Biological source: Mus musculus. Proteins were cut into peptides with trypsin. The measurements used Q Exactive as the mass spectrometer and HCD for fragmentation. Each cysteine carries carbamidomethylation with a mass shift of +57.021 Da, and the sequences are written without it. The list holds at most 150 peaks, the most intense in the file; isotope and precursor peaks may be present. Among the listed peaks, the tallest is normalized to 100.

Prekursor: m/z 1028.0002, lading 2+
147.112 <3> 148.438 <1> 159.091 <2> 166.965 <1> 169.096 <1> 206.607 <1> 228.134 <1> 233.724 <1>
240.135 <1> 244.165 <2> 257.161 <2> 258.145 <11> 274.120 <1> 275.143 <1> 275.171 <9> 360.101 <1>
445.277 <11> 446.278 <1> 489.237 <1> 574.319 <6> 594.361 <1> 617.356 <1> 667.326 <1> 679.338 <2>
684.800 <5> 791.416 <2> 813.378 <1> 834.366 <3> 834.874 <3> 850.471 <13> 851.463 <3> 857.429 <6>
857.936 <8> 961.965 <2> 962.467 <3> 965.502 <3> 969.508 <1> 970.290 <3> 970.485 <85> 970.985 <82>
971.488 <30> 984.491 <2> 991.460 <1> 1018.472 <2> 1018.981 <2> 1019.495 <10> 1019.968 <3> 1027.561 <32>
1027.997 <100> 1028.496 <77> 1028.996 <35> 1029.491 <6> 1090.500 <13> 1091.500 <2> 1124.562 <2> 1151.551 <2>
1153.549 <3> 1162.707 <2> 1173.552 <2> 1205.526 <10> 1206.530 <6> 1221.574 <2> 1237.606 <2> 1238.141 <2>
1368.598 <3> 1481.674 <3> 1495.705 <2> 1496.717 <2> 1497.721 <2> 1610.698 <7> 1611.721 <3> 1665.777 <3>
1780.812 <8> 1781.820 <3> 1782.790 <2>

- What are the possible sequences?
  DPEGCYRLVDYLEGIQK, confident

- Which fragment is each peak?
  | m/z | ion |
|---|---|
| 1027.997 | precursor++ |
| 970.485 | y16++ |
| 970.985 | y16++ isotope |
| 1028.496 | precursor++ isotope |
| 1028.996 | precursor++ 2nd isotope |
| 971.488 | y16++ 2nd isotope |
| 850.471 | y7 |
| 1090.500 | b9 |
| 258.145 | y2-NH3 |
| 445.277 | y4 |
| 1205.526 | b10 |
| 1019.495 | precursor-NH3++ |
| 275.171 | y2 |
| 857.936 | y14++ isotope |
| 1780.812 | b15 |
| 1610.698 | b13 |
| 857.429 | y14++ |
| 1029.491 | precursor++ 3rd isotope |
| 1206.530 | b10 isotope |
| 574.319 | y5 |
| 684.800 | b11++ |
| 834.366 | b14++ |
| 1781.820 | b15 isotope |
| 1368.598 | b11 |
| 962.467 | y16-NH3++ isotope |
| 1481.674 | b12 |
| 834.874 | b14++ isotope |
| 965.502 | y8 |
| 147.112 | y1 |
| 257.161 | y2-H2O |
| 1091.500 | b9 isotope |
| 961.965 | y16-NH3++ |
| 446.278 | y4 isotope |

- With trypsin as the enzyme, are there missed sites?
  1 left uncut: after R7.

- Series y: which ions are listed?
  y1, y2, y4, y5, y7, y8, y14 and y16.

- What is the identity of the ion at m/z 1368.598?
  Peak at m/z 1368.598, assigned b11: the first 11 residues (DPEGCYRLVDY), charge 1+.

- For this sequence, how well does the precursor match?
  m/z calculated: 1027.9962. Resulting error: +3.9 ppm.